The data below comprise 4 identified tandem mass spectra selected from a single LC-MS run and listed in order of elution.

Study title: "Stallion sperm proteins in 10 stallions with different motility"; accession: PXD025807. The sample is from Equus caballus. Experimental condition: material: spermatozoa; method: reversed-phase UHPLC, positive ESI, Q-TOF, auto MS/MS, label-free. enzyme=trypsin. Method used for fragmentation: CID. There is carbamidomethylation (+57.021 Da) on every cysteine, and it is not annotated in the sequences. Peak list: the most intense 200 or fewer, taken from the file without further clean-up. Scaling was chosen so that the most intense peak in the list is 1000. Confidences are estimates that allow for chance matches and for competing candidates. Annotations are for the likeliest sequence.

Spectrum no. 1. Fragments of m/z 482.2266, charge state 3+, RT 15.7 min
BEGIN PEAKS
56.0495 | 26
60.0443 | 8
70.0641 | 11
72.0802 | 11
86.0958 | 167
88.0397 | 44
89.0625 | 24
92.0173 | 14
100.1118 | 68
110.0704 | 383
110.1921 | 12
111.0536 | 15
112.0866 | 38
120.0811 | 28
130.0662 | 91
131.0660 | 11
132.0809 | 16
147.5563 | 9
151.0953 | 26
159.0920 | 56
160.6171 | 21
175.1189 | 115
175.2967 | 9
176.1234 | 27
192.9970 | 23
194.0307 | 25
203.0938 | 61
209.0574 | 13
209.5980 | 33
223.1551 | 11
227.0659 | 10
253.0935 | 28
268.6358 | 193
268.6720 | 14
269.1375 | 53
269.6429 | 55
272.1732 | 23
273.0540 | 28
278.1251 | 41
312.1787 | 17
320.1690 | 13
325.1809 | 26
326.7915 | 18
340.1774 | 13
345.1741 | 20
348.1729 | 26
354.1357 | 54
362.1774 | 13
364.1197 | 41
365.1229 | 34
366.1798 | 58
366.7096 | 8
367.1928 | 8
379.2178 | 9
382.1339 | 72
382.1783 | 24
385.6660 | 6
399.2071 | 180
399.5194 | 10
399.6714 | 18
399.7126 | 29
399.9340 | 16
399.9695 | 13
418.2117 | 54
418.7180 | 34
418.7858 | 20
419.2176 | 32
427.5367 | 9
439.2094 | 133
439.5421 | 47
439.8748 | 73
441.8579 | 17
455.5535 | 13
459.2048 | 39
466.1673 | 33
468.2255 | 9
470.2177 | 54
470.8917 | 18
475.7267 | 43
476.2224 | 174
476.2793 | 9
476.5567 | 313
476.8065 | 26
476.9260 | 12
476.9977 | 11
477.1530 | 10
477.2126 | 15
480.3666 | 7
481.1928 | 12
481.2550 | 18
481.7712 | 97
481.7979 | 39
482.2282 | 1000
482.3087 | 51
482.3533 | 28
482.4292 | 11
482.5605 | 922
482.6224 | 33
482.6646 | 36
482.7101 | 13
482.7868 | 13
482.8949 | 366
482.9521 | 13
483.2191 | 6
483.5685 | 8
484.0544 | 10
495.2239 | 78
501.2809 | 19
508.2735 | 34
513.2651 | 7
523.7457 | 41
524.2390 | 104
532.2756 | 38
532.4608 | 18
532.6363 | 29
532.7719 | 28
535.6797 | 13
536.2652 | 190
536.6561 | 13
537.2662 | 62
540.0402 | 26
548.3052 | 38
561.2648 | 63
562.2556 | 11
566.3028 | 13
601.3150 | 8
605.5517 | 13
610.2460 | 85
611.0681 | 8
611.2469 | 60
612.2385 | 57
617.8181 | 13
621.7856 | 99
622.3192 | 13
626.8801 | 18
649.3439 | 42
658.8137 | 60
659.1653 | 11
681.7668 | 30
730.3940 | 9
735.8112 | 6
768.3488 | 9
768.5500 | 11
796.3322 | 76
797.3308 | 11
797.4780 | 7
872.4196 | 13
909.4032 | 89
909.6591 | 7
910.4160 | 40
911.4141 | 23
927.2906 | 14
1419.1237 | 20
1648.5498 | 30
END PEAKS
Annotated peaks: 60.0443 -> S immonium; 86.0958 -> L/I immonium; 88.0397 -> D immonium; 110.0704 -> H immonium; 112.0866 -> R-NH3 immonium; 159.0920 -> W immonium; 175.1189 -> y1; 176.1234 -> y1 isotope; 227.0659 -> b2-H2O; 253.0935 -> internal DH; 268.6358 -> y4^2+; 269.1375 -> y4^2+ isotope; 312.1787 -> y2; 325.1809 -> y5^2+; 354.1357 -> a3; 364.1197 -> b3-H2O; 382.1339 -> b3; 382.1783 -> y3-NH3; 399.2071 -> y3; 418.2117 -> y6^2+; 475.7267 -> y7^2+; 476.2224 -> parent-H2O^3+; 476.5567 -> parent-NH3^3+; 477.2126 -> b4-H2O; 482.2282 -> parent^3+; 495.2239 -> b4; 523.7457 -> b8^2+; 532.2756 -> y8^2+; 536.2652 -> y4; 537.2662 -> y4 isotope; 610.2460 -> b5; 611.2469 -> b5 isotope; 649.3439 -> y5; 796.3322 -> b6; 797.3308 -> b6 isotope; 909.4032 -> b7
Proposed sequence: [+42.0106]-SDHIDWLHSHR
Confidence in the match: almost certain
Precursor mass error: -4.4 ppm | Bonds covered: 8 of 10 | Protein: A-kinase anchoring protein 4 (AKAP4, F6Y5Z4) | Residues: 3-13 | Measured neutral mass: 1443.658 Da | Residues whose order the peaks leave open: S1-H3

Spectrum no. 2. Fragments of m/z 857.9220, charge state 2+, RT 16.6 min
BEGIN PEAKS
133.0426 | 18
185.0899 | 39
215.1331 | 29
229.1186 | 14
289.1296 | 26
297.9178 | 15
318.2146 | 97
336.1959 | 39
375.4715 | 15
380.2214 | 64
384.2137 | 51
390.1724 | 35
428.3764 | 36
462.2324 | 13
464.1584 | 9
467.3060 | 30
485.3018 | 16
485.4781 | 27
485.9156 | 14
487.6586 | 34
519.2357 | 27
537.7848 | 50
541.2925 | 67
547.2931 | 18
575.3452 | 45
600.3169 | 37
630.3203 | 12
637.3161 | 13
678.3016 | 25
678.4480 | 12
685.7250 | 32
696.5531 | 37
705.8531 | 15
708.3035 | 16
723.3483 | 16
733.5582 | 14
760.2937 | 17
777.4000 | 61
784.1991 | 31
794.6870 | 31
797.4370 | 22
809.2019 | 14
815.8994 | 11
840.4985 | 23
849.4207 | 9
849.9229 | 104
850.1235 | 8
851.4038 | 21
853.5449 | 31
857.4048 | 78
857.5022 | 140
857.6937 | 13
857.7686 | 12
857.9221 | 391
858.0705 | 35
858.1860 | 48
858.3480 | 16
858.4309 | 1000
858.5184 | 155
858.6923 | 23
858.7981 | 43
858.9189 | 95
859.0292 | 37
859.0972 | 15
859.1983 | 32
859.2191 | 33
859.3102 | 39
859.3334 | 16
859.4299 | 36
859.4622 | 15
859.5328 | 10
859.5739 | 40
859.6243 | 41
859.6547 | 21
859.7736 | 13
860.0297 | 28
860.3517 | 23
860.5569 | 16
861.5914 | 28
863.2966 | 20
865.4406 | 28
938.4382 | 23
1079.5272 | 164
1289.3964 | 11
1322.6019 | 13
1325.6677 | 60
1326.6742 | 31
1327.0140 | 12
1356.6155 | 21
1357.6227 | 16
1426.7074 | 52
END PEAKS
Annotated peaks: 133.0426 -> a1; 289.1296 -> b2; 390.1724 -> b3; 462.2324 -> internal FVSQ; 519.2357 -> b4-H2O; 575.3452 -> y5; 723.3483 -> b6; 777.4000 -> y7; 849.4207 -> parent-NH3^2+; 851.4038 -> b7; 857.9221 -> parent^2+; 938.4382 -> b8; 1079.5272 -> y10; 1322.6019 -> b12-H2O; 1325.6677 -> y12; 1326.6742 -> y12 isotope; 1426.7074 -> y13
Proposed sequence: CKTFVSQSSDLSSLR
Confidence in the match: almost certain
Precursor mass error: -3.6 ppm | Bonds covered: 7 of 14 | Protein: Sperm acrosome associated 9 (SPACA9, F6V308) | Residues: 100-114 | Measured neutral mass: 1713.829 Da | Residues whose order the peaks leave open: C1-K2, F4-V5, S9-D10, L11-R15

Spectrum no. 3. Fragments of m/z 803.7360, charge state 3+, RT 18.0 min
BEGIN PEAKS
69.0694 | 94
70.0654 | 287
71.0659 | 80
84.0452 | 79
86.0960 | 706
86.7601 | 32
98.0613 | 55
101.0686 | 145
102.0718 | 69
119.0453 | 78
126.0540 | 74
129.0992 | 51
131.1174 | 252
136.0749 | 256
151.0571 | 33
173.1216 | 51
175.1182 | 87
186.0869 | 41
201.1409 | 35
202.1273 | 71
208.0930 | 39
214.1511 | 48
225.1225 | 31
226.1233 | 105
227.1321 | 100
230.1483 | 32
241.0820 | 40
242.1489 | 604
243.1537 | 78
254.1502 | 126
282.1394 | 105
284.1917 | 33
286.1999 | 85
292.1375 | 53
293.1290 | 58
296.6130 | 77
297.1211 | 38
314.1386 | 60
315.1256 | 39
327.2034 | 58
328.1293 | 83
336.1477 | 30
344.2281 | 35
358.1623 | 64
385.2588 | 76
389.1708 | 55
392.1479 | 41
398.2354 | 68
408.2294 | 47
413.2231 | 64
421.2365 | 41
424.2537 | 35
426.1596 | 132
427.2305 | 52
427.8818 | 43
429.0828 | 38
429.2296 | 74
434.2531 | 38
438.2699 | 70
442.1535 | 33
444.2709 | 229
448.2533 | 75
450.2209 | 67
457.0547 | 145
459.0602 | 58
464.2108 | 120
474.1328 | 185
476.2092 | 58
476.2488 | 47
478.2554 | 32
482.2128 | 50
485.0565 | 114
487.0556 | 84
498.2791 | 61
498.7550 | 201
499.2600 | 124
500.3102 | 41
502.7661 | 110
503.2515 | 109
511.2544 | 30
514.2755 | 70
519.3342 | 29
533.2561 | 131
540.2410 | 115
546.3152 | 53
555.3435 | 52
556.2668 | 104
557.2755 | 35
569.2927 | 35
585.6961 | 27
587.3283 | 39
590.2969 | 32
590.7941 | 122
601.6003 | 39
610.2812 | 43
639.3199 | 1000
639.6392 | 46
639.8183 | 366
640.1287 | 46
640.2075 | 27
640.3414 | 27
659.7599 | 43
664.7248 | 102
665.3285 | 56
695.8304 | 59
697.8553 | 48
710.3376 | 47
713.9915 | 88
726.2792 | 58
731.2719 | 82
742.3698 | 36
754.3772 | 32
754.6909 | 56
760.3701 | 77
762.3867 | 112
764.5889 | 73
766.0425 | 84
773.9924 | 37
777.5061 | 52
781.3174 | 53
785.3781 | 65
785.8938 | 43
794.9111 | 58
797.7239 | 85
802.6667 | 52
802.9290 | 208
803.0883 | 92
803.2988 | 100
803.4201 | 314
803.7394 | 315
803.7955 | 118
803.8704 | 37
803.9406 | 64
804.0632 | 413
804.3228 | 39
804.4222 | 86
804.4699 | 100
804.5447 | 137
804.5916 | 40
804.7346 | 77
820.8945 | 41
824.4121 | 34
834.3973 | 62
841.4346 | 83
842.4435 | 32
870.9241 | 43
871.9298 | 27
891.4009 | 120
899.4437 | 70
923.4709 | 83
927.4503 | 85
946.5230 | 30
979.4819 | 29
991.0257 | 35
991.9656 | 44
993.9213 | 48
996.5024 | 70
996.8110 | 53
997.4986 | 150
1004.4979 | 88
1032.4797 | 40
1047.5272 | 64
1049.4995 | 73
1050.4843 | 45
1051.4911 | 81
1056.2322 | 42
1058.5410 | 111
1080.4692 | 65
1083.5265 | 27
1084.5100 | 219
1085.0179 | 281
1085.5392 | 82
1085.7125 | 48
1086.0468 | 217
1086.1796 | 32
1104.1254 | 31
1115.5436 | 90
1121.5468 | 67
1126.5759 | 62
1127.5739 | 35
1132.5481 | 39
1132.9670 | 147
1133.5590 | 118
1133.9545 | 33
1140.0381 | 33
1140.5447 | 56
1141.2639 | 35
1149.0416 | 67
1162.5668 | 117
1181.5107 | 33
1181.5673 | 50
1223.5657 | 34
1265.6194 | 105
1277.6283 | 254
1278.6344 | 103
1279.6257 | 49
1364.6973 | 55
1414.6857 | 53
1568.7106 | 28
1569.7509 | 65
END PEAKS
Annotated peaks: 70.0654 -> P immonium; 84.0452 -> E-H2O immonium; 86.0960 -> L/I immonium; 136.0749 -> Y immonium; 175.1182 -> y1; 186.0869 -> internal QG; 214.1511 -> a2; 225.1225 -> b2-NH3; 242.1489 -> b2; 243.1537 -> b2 isotope; 282.1394 -> b3-NH3; 315.1256 -> internal GQE; 427.2305 -> b4; 450.2209 -> y8^2+; 464.2108 -> internal TAYQ; 476.2488 -> internal PPSPP; 498.7550 -> y9^2+; 499.2600 -> y9^2+ isotope; 533.2561 -> y10-H2O^2+; 556.2668 -> b5; 557.2755 -> b5 isotope; 590.7941 -> y11^2+; 639.3199 -> y12^2+; 639.8183 -> y12^2+ isotope; 766.0425 -> y21^3+; 797.7239 -> parent-H2O^3+; 824.4121 -> b8-NH3; 841.4346 -> b8; 842.4435 -> b8 isotope; 870.9241 -> y16^2+; 899.4437 -> y8; 927.4503 -> y17^2+; 979.4819 -> y9-NH3; 996.5024 -> y9; 1004.4979 -> b9; 1083.5265 -> y10; 1084.5100 -> y20^2+; 1085.0179 -> y20^2+ isotope; 1115.5436 -> b10-NH3; 1132.5481 -> b10; 1140.0381 -> y21-NH3^2+; 1140.5447 -> y21-NH3^2+ isotope; 1162.5668 -> y11-H2O; 1277.6283 -> y12; 1278.6344 -> y12 isotope
Proposed sequence: IQGQELTAYQPPSPPAQSGFHR
Confidence in the match: highly likely
Precursor mass error: -0.5 ppm | Bonds covered: 13 of 21 | Protein: Phosphatidylethanolamine binding protein 4 (PEBP4, A0A9L0T910) | Residues: 237-258 | Measured neutral mass: 2408.186 Da | Residues whose order the peaks leave open: G3-Q4, T7-A8, P15-H21

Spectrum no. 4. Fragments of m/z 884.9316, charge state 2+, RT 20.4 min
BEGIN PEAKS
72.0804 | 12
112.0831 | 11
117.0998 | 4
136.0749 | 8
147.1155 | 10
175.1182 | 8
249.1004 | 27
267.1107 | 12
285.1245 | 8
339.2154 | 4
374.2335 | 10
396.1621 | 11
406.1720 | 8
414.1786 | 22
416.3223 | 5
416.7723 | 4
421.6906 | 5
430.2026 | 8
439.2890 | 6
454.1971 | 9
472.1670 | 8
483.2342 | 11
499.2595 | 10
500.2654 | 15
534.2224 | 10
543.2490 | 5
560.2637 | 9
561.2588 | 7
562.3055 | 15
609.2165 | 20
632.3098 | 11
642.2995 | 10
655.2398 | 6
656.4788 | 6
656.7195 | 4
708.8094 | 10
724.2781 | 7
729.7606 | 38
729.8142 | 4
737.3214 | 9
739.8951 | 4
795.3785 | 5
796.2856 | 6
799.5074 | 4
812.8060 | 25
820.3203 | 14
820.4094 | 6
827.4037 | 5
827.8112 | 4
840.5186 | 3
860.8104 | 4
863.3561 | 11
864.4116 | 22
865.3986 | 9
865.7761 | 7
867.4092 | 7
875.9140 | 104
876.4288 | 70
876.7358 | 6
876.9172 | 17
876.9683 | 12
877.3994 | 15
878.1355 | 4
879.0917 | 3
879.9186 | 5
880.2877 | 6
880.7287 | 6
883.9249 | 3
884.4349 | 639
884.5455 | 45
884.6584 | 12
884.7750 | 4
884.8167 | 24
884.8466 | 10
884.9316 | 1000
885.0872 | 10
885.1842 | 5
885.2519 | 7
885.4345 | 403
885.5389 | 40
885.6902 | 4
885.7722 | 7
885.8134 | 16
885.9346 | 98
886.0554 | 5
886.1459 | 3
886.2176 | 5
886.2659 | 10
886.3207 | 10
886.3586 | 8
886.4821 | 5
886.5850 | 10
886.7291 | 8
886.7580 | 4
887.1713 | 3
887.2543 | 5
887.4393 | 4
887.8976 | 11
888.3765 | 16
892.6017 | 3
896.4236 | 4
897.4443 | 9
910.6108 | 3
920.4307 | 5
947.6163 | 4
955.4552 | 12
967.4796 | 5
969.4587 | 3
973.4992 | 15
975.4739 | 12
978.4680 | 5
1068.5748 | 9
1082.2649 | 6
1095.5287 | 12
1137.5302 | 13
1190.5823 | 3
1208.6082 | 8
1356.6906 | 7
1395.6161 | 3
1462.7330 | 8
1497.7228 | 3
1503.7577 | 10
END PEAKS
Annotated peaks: 72.0804 -> V immonium; 136.0749 -> Y immonium; 147.1155 -> y1; 249.1004 -> b2-H2O; 267.1107 -> b2; 374.2335 -> y3; 396.1621 -> b3-H2O; 414.1786 -> b3; 560.2637 -> b9-H2O^2+; 795.3785 -> y6; 820.4094 -> y13^2+; 875.9140 -> parent-H2O^2+; 876.4288 -> parent-NH3^2+; 884.9316 -> parent^2+; 896.4236 -> y7; 967.4796 -> y8; 1095.5287 -> y9; 1137.5302 -> b9; 1190.5823 -> y10-H2O; 1208.6082 -> y10; 1395.6161 -> b11
Proposed sequence: EHFFLQATYEEVQK
Confidence in the match: almost certain
Precursor mass error: +1.0 ppm | Bonds covered: 11 of 13 | Measured neutral mass: 1767.849 Da | Residues whose order the peaks leave open: V12-Q13